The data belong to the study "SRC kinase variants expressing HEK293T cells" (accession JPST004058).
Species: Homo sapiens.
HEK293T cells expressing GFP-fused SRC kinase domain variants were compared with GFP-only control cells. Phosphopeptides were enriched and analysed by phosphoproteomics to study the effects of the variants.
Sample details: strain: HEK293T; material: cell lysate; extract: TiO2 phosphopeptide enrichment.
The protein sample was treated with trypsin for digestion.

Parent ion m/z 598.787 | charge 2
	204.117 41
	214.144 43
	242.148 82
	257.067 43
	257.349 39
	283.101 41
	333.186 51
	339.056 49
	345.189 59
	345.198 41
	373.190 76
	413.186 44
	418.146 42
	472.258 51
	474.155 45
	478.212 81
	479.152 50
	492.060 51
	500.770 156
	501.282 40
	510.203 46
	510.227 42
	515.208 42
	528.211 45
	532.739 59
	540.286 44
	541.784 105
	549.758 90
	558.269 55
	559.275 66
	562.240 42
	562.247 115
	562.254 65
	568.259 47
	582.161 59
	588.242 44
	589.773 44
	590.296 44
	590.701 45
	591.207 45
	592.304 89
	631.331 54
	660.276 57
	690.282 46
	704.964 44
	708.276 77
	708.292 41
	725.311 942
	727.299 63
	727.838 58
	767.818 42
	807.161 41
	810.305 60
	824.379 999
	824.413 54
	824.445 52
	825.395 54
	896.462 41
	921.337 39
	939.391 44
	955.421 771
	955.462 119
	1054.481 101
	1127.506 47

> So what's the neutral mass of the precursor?
The expression (m/z − 1.00728) × 2 evaluates to 1195.559 Da.

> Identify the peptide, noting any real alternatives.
{"AAVMVYDDANK": 0.99}

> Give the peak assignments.
242.148 -> b(3), 345.198 -> a(4), 373.190 -> b(4), 472.258 -> b(5), 478.212 -> y(8)^2, 562.247 -> y(5), 589.773 -> prec-H2O^2, 708.276 -> y(6)-NH3, 725.311 -> y(6), 824.379 -> y(7), 955.421 -> y(8), 1054.481 -> y(9)

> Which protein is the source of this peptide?
Protein enabled homolog (ENAH, Q8N8S7), residues 11 to 21.

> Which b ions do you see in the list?
b3, b4 and b5.

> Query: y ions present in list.
y5, y6, y7, y8 and y9.